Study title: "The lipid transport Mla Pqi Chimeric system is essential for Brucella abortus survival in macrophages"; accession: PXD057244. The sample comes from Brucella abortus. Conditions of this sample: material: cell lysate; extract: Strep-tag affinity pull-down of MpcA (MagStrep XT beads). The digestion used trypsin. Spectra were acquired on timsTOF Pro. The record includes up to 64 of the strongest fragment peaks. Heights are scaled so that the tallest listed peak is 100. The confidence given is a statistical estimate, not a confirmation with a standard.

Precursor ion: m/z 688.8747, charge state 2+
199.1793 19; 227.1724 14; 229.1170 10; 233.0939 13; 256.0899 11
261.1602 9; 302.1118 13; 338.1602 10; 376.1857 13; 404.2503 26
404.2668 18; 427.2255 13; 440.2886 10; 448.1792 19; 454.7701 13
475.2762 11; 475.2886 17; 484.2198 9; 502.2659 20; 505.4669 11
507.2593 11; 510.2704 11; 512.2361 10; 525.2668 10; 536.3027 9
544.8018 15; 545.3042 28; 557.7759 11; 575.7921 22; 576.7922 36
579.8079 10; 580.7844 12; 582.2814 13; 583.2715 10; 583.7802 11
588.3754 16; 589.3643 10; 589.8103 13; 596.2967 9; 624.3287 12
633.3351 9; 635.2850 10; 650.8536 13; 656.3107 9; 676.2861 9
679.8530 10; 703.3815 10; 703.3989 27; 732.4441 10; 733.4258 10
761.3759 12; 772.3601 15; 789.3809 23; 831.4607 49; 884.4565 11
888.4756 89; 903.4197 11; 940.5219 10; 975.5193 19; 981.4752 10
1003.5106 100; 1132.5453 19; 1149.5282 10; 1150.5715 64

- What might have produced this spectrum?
  ILFDGQDIAGVTK
Certainty: 99%

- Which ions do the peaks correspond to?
  a2	199.1793
b2	227.1724
int. DI	229.1170
int. LF	261.1602
int. LFD	376.1857
y4	404.2503
y5	475.2886
y10++	502.2659
y11++	575.7921
y6	588.3754
y7	703.3989
b7-NH3	772.3601
b7	789.3809
y8	831.4607
b8-H2O	884.4565
y9	888.4756
y10	1003.5106
y11	1150.5715

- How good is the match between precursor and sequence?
  The error is +0.1 ppm, given a calculated m/z of 688.8746.

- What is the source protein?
  ABC transporter, ATP-binding/permease protein (BruAb2_0990, Q576R5), residues 411 to 423.